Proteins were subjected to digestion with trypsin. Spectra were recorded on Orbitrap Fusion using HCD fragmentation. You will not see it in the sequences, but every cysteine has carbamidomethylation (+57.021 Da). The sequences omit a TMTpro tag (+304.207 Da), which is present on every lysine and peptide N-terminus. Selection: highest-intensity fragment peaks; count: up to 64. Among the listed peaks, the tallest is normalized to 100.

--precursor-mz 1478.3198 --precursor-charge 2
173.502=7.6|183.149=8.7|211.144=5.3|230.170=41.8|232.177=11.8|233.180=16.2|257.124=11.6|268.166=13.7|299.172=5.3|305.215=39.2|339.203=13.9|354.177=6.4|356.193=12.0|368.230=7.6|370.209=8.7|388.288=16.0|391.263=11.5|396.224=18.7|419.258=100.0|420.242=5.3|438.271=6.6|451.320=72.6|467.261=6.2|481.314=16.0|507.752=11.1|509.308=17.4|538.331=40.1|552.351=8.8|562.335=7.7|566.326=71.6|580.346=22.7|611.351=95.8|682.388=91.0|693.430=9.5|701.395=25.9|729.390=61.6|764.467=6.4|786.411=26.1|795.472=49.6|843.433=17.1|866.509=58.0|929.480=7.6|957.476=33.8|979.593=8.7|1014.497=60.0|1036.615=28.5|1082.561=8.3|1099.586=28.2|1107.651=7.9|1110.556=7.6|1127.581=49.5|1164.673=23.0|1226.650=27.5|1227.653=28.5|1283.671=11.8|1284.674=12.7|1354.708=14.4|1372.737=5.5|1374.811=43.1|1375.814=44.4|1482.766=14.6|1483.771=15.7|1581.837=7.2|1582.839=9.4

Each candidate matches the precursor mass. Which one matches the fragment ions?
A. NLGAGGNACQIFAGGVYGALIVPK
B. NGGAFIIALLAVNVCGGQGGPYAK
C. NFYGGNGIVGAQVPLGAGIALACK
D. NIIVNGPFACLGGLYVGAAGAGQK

Option C, NFYGGNGIVGAQVPLGAGIALACK. Matched b and y ions per candidate: 2 for A, 2 for B, 23 for C and 3 for D.

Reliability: 99%
Annotated peaks: 451.320: y1; 611.351: y2; 682.388: y3; 795.472: y4; 866.509: y5; 979.593: y6; 1036.615: y7; 1107.651: y8; 1164.673: y9; 1374.811: y11; 419.258: b1; 566.326: b2; 729.390: b3; 786.411: b4; 843.433: b5; 957.476: b6; 1014.497: b7; 1127.581: b8; 1226.650: b9; 1283.671: b10; 1354.708: b11; 1482.766: b12; 1581.837: b13; 1110.556: b8-NH3; 391.263: a1; 538.331: a2; 701.395: a3; 929.480: a6; 1099.586: a8; 183.149: int. PL-CO; 211.144: int. PL; 257.124: int. GAQ; 268.166: int. PLG; 299.172: int. AQV; 339.203: int. PLGA; 356.193: int. VGAQ; 396.224: int. AQVP; 438.271: int. QVPL; 509.308: int. PLGAGI; 305.215: cleaved tag; 1227.653: b9 13C; 1284.674: b10 13C; 1375.814: y11 13C; 1483.771: b12 13C; 1582.839: b13 13C